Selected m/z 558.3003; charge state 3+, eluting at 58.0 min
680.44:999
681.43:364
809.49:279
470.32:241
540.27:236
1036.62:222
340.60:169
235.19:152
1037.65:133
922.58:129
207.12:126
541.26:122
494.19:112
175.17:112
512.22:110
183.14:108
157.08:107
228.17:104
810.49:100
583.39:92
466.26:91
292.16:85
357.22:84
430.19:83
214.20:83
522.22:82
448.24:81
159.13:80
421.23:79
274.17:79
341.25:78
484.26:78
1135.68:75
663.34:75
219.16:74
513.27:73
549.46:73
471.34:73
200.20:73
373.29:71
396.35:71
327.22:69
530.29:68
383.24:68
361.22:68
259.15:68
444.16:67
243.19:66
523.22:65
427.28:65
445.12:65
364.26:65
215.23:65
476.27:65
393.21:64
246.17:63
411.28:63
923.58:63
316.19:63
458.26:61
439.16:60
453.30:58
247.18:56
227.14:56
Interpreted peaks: [(680.44, "y6"), (681.43, "y6 iso1"), (809.49, "y7"), (470.32, "y4"), (1036.62, "y9"), (1037.65, "y9 iso1"), (922.58, "y8"), (175.17, "y1"), (157.08, "b2"), (228.17, "y2-H2O"), (810.49, "y7 iso1"), (583.39, "y5"), (292.16, "y5^2"), (1135.68, "y10"), (471.34, "y4 iso1"), (373.29, "b4-H2O"), (383.24, "y3"), (246.17, "y2"), (923.58, "y8 iso1")]
Possible sequences:
1. VGFSFVNLEPISHAR [almost certain, 99%]
Formula: C77H117N21O21
Intensity explained: 47%
Bond coverage: 11 of 14
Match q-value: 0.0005
From protein: Terminal uridylyltransferase 1 (KRET1, Q8WQX5)
Protein positions: 344-358
Species: Trypanosoma brucei
Order taken from the database: V1-G2, F3-F5

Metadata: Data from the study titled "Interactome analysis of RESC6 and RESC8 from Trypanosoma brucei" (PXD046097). The sample originates from Trypanosoma brucei. Biotin labelling (100 µM, 20 min), mitochondrial isolation, streptavidin bead pulldown, SDS-aided on-bead precipitation and trypsin digestion; nano-LC on a 65 cm CSH C18 column, Orbitrap Fusion Lumos, DDA with HCD and ion trap MS2. Sample conditions: strain: procyclic form 29-13; material: mitochondrial extract; extract: streptavidin pulldown of biotinylated proteins; genotype: RESC6-TurboID, RESC14 RNAi. Digested with trypsin. Fragment spectra were generated by HCD and measured on Orbitrap Fusion Lumos. Fragment masses are of low resolution, good to about 0.5 m/z.